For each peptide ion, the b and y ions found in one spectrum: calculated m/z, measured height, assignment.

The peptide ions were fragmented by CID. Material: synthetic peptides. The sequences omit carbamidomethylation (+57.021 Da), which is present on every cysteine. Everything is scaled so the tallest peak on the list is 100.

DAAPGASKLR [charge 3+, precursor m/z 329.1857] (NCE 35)
175.119 / 26.32% = y1, 187.071 / 13.96% = b2, 208.653 / 1.75% = y3^2+,
252.169 / 2.01% = y4^2+, 258.108 / 13.72% = b3, 287.687 / 4.98% = y5^2+,
288.203 / 3.81% = y2, 316.198 / 7.37% = y6^2+, 349.677 / 0.98% = b8^2+,
355.161 / 1.47% = b4, 364.724 / 100.00% = y7^2+, 400.243 / 86.38% = y8^2+,
406.219 / 10.00% = b9^2+, 412.183 / 1.44% = b5, 416.298 / 2.03% = y3,
435.761 / 26.15% = y9^2+, 483.220 / 1.54% = b6, 503.330 / 0.97% = y4,
570.252 / 5.93% = b7, 574.367 / 0.41% = y5, 631.389 / 0.21% = y6

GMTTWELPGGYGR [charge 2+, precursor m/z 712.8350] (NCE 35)
232.140 / 1.19% = y2, 290.117 / 1.53% = b3, 360.195 / 0.32% = y7^2+,
391.165 / 1.82% = b4, 395.204 / 2.68% = y3, 452.225 / 2.66% = y4,
509.247 / 5.99% = y5, 568.280 / 3.37% = y10^2+, 577.244 / 6.69% = b5,
606.299 / 100.00% = y6, 618.804 / 9.09% = y11^2+, 684.324 / 8.83% = y12^2+,
706.286 / 6.81% = b6, 719.383 / 22.25% = y7, 819.371 / 41.43% = b7,
848.426 / 39.62% = y8, 916.423 / 3.10% = b8, 973.445 / 3.29% = b9,
1030.466 / 1.87% = b10, 1034.505 / 14.20% = y9, 1135.553 / 4.77% = y10,
1193.530 / 6.38% = b11, 1236.601 / 1.43% = y11, 1250.551 / 0.79% = b12,
1367.641 / 0.08% = y12

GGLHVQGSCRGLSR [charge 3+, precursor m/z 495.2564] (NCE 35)
175.119 / 2.22% = y1, 183.100 / 0.82% = b4^2+, 188.121 / 0.21% = y3^2+,
228.134 / 1.95% = b3, 232.634 / 0.23% = b5^2+, 262.151 / 1.16% = y2,
294.682 / 1.16% = y5^2+, 296.664 / 0.56% = b6^2+, 325.174 / 0.55% = b7^2+,
365.193 / 14.51% = b4, 368.690 / 0.81% = b8^2+, 374.698 / 3.13% = y6^2+,
375.235 / 1.59% = y3, 418.214 / 4.78% = y7^2+, 432.257 / 5.88% = y4,
446.725 / 20.59% = y8^2+, 448.706 / 1.89% = b9^2+, 464.262 / 18.56% = b5,
510.754 / 57.91% = y9^2+, 526.756 / 3.51% = b10^2+, 555.267 / 0.88% = b11^2+,
560.288 / 100.00% = y10^2+, 588.358 / 2.35% = y5, 592.320 / 6.01% = b6,
611.809 / 2.65% = b12^2+, 628.817 / 55.44% = y11^2+, 649.342 / 2.63% = b7,
655.325 / 4.06% = b13^2+, 685.359 / 4.05% = y12^2+, 736.374 / 0.76% = b8,
748.388 / 0.72% = y6, 835.420 / 0.24% = y7, 892.442 / 0.28% = y8,
896.404 / 0.41% = b9, 1020.500 / 0.11% = y9

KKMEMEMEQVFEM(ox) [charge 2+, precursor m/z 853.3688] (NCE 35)
257.197 / 0.82% = b2, 295.096 / 3.96% = y2, 388.238 / 3.57% = b3,
389.185 / 2.86% = b6^2+, 442.164 / 22.51% = y3, 517.280 / 4.33% = b4,
519.227 / 1.22% = b8^2+, 541.233 / 9.77% = y4, 583.256 / 3.10% = b9^2+,
632.790 / 9.44% = b10^2+, 648.321 / 14.58% = b5, 669.291 / 9.93% = y5,
706.325 / 22.09% = b11^2+, 770.846 / 100.00% = b12^2+, 777.363 / 26.49% = b6,
789.321 / 60.40% = y12^2+, 798.334 / 11.60% = y6

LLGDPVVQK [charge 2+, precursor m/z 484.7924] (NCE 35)
147.113 / 0.29% = y1, 227.175 / 24.00% = b2, 275.171 / 1.24% = y2,
284.197 / 1.65% = b3, 285.684 / 0.49% = y5^2+, 371.708 / 0.32% = y7^2+,
374.240 / 1.25% = y3, 399.224 / 15.67% = b4, 428.250 / 4.82% = y8^2+,
473.308 / 0.21% = y4, 496.277 / 0.11% = b5, 570.361 / 24.18% = y5,
595.345 / 1.15% = b6, 685.388 / 2.91% = y6, 694.413 / 2.28% = b7,
742.409 / 100.00% = y7, 822.472 / 2.64% = b8, 855.493 / 3.56% = y8

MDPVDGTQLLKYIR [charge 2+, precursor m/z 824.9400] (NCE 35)
247.075 / 0.14% = b2, 288.203 / 0.82% = y2, 344.127 / 0.49% = b3,
443.196 / 0.57% = b4, 451.266 / 4.83% = y3, 467.298 / 0.17% = y7^2+,
517.821 / 0.10% = y8^2+, 546.332 / 6.52% = y9^2+, 558.223 / 2.20% = b5,
579.361 / 5.12% = y4, 599.810 / 0.23% = b11^2+, 603.846 / 4.82% = y10^2+,
615.244 / 0.38% = b6, 681.342 / 0.19% = b12^2+, 701.906 / 100.00% = y12^2+,
716.292 / 0.69% = b7, 759.420 / 3.30% = y13^2+, 805.529 / 3.44% = y6,
844.351 / 0.49% = b8, 933.588 / 3.20% = y7, 957.435 / 1.27% = b9,
1034.636 / 1.76% = y8, 1070.519 / 1.82% = b10, 1091.657 / 13.70% = y9,
1198.614 / 0.41% = b11, 1206.684 / 7.09% = y10, 1305.753 / 0.78% = y11,
1361.677 / 0.56% = b12, 1402.805 / 1.02% = y12, 1474.761 / 1.06% = b13,
1517.832 / 0.11% = y13

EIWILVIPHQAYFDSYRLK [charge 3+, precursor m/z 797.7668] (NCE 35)
243.134 / 1.36% = b2, 290.184 / 0.13% = y4^2+, 333.700 / 0.27% = y5^2+,
391.214 / 0.18% = y6^2+, 416.298 / 0.37% = y3, 429.213 / 10.09% = b3,
464.748 / 0.33% = y7^2+, 542.297 / 13.92% = b4, 546.280 / 1.21% = y8^2+,
579.361 / 0.27% = y4, 615.356 / 0.25% = b10^2+, 645.828 / 1.10% = y10^2+,
655.381 / 12.85% = b5, 666.393 / 1.97% = y5, 714.357 / 5.31% = y11^2+,
732.406 / 0.78% = b12^2+, 754.450 / 12.51% = b6, 762.883 / 53.42% = y12^2+,
781.420 / 1.77% = y6, 805.940 / 0.24% = b13^2+, 819.425 / 61.13% = y13^2+,
863.454 / 0.13% = b14^2+, 867.534 / 4.80% = b7, 868.960 / 93.36% = y14^2+,
925.502 / 100.00% = y15^2+, 928.489 / 1.29% = y7, 964.587 / 0.65% = b8,
982.044 / 35.69% = y16^2+, 1075.083 / 30.54% = y17^2+, 1091.552 / 0.85% = y8,
1101.646 / 0.21% = b9, 1123.094 / 0.54% = b18^2+, 1131.625 / 0.25% = y18^2+,
1162.589 / 0.41% = y9, 1300.741 / 0.29% = b11, 1427.707 / 0.09% = y11,
1524.759 / 0.24% = y12

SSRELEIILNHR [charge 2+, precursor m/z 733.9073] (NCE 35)
312.178 / 11.00% = y2, 331.172 / 12.83% = b3, 383.240 / 1.40% = y6^2+,
408.217 / 2.85% = b7^2+, 426.221 / 12.09% = y3, 447.761 / 1.53% = y7^2+,
460.215 / 11.51% = b4, 504.303 / 2.54% = y8^2+, 521.301 / 4.82% = b9^2+,
539.305 / 25.49% = y4, 573.299 / 6.99% = b5, 578.322 / 3.46% = b10^2+,
646.852 / 26.61% = b11^2+, 646.875 / 26.61% = y10^2+, 652.389 / 34.47% = y5,
690.391 / 20.96% = y11^2+, 702.342 / 100.00% = b6, 765.473 / 60.55% = y6,
815.426 / 15.70% = b7, 894.516 / 27.03% = y7, 928.510 / 23.65% = b8,
1007.600 / 27.69% = y8, 1041.594 / 18.76% = b9, 1136.642 / 28.15% = y9,
1155.637 / 36.99% = b10, 1292.696 / 60.89% = b11, 1292.743 / 60.89% = y10